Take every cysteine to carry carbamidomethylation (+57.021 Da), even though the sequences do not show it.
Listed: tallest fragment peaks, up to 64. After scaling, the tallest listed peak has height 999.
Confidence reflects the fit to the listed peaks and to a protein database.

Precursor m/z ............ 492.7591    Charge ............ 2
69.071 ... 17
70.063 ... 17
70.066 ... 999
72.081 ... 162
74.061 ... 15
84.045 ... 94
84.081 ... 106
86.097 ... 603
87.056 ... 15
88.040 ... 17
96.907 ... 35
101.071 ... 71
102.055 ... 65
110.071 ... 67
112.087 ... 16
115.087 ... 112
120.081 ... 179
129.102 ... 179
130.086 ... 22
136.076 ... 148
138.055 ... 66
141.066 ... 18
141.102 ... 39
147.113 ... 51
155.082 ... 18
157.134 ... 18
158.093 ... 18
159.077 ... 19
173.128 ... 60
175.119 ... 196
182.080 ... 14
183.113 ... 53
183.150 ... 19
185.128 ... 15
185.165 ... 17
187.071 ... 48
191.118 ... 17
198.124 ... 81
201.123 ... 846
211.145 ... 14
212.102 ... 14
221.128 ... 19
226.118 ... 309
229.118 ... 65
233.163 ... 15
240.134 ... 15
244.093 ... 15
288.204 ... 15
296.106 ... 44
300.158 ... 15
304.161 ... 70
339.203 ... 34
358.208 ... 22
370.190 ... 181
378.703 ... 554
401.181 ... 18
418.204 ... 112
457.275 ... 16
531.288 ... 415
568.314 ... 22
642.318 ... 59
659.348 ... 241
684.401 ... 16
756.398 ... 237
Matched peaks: 70.066 [imm. P]; 201.123 [a2]; 86.097 [imm. L/I]; 378.703 [y6^2+]; 531.288 [y4]; 226.118 [int PQ]; 659.348 [y5]; 756.398 [y6]; 175.119 [y1]; 370.190 [y6-17^2+]; 418.204 [y3]; 84.045 [imm. E-18]; 198.124 [int PQ-28]; 101.071 [imm. Q]; 304.161 [y2]; 102.055 [imm. E]; 229.118 [b2]; 642.318 [y5-17]; 339.203 [int LPQ]; 183.150 [int LP-28]; 158.093 [y1-17]; 401.181 [y3-17]; 88.040 [a1]; 112.087 [imm. R-17]; 244.093 [int NE]; 87.056 [imm. N]; 211.145 [int LP]
Candidate: DLPQINER
Posterior probability: 99%
Not ruled out: none in contention
Molecular formula: C41H69N13O15; Mass error: +0.0 ppm; Matched intensity: 76%; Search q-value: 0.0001; Neutral mass: 983.504 Da

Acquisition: Sample conditions: organism: cyanobacterial consortium (Candidatus Phormidium alkaliphilum with heterotrophic bacteria); material: cell pellet; treatment: 13C-bicarbonate (2% 13C); setting: stirred photobioreactor, 16:8 h light:dark. Digestion: trypsin. The spectra come from Q Exactive, and fragmentation was by HCD.